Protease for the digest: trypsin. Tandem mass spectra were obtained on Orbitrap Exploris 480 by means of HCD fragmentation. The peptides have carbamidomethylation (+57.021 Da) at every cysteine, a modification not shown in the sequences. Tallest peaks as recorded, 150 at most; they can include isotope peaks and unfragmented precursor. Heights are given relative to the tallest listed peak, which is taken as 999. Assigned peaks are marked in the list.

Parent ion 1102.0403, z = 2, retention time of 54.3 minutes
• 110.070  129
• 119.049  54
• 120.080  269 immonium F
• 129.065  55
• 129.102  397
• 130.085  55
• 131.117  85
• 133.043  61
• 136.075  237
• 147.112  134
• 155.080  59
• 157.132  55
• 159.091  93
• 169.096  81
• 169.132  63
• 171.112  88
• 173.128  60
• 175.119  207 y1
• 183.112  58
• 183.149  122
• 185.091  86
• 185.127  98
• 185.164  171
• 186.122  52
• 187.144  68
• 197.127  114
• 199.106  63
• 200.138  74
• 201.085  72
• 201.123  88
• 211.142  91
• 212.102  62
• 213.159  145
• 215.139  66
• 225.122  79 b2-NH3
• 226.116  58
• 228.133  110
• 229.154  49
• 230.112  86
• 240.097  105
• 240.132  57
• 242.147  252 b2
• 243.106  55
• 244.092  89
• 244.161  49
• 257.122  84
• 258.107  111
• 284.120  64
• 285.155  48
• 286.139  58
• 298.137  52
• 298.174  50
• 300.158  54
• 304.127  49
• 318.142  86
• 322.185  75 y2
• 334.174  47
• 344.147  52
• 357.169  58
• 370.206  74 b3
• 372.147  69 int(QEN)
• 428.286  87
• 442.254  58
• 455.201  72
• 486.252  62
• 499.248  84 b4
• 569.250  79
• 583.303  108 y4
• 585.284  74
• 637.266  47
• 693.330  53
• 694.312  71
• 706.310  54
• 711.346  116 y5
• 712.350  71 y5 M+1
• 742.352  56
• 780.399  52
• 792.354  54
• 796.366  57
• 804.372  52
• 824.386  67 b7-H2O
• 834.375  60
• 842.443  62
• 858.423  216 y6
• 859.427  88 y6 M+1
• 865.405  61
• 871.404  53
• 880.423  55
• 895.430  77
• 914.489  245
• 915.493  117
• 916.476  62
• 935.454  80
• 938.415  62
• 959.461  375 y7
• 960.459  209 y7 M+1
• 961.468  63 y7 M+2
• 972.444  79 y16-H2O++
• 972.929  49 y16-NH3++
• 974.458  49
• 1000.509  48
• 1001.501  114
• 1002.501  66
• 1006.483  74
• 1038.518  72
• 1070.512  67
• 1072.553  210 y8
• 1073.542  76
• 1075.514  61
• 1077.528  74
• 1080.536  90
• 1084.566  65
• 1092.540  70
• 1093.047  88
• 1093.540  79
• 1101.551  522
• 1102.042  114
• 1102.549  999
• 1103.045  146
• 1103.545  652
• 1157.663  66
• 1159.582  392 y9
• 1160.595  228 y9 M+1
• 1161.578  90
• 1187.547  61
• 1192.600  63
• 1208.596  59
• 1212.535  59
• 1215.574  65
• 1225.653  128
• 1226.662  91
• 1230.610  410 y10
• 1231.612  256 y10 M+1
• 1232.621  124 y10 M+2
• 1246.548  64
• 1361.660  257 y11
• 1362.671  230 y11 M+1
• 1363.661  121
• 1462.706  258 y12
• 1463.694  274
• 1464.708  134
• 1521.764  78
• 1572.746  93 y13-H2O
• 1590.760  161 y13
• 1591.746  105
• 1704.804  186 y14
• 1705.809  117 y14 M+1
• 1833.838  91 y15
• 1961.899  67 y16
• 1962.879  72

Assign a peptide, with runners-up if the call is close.
1) IQQENQTMASITFQNFFR, 90%